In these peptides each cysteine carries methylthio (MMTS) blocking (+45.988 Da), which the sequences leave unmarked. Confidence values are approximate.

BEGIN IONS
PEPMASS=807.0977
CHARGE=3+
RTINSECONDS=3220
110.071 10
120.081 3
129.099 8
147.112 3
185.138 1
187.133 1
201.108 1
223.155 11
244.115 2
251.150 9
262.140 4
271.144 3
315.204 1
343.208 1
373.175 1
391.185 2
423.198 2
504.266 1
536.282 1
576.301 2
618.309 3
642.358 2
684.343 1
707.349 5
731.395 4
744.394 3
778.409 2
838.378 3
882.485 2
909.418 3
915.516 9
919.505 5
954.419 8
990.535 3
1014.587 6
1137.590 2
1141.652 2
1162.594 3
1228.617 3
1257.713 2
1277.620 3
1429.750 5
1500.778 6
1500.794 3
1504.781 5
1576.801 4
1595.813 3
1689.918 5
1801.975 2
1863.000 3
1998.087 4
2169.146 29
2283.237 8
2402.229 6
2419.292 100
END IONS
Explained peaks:
  147.112 y_1 +K
  262.140 y_2 +D
  391.185 y_3 +E
  504.266 y_4 +I
  618.309 y_5 +N
  731.395 y_6 +I
  915.516 y_8 +AI
  1014.587 y_9 +V
  1257.713 y_11 +DK
  1429.750 y_13 +GD
  1500.794 y_14 +A
  2169.146 y_21
  251.150 b_2 +HI
  423.198 b_4 +GD
  536.282 b_5 +L
  707.349 b_7 +GN
  919.505 b_9 +VI
  990.535 b_10 +A
  1162.594 b_12 +GD
  1277.620 b_13 +D
  1504.781 b_15 +KV
  1801.975 b_18 +AII
  373.175 y_3-H2O
  223.155 a_2
  2419.292 p
  110.071 immonium H
Interpretation: HIGDLGNVIAGDDKVAIINIEDK
Confidence in the match: almost certain, 99%
Molecular formula: C105H175N29O36
Monoisotopic mass: 2418.2755 Da
Precursor mass error: -1.7 ppm
Matched intensity: 71%
Cleavages seen: 16 of 22
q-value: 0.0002
Stretches of unproven order: H1-I2, G3-D4, G6-N7, V8-I9, G11-D12, A16-I17

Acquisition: The sample was prepared from Acipenser baerii. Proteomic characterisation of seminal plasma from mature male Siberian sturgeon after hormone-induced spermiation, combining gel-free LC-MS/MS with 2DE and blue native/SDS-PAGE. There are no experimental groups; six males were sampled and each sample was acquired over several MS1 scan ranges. The proteins were cleaved with trypsin. The instrument was Orbitrap Exploris 480.